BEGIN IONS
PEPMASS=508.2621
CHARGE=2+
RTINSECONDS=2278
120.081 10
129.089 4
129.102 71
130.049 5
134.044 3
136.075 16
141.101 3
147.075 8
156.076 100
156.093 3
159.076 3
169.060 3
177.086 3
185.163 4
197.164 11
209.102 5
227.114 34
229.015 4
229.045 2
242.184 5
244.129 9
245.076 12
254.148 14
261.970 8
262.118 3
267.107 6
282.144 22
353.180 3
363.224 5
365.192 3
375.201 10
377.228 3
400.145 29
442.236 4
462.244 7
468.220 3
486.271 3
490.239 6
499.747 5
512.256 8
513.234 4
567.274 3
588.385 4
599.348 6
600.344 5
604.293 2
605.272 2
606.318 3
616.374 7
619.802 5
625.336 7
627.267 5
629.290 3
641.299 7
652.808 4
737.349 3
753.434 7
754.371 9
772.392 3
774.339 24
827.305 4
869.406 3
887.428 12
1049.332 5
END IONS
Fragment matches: 134.044 y1+ +D | 400.145 y3+ +HE | 513.234 y4+ +I | 627.267 y5+ +N | 774.339 y6+ +F | 887.428 y7+ +L | 242.184 b2+ +KL | 616.374 b5+ +FNI | 753.434 b6+ +H | 377.228 b6++ | 245.076 y2-H2O+ | 869.406 y7-H2O+ | 486.271 b4-NH3+ | 599.348 b5-NH3+ | 588.385 a5+ | 499.747 precursor-NH3++ | 365.192 internal NIH | 375.201 internal LFN | 512.256 internal FNIH | 120.081 imm(F)
Shortlist: {"KLFNIHED": "99%"}
Mods: none | Formula: C46H70N12O14 | Precursor error: -3.7 ppm | Matched intensity: 27% | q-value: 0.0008 | Protein: Apoptosis-inducing factor 1, mitochondrial (AIFM1, O95831) | Precursor neutral mass: 1014.510 Da | Residues whose order the peaks leave open: none

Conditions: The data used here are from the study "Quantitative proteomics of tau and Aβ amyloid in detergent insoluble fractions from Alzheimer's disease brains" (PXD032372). Taxonomy: Homo sapiens. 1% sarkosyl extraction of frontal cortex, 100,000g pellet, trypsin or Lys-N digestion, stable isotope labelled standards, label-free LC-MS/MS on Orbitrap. Protease for the digest: Lys-N. Mass spectrometer: Orbitrap Eclipse. Fragmentation method: HCD.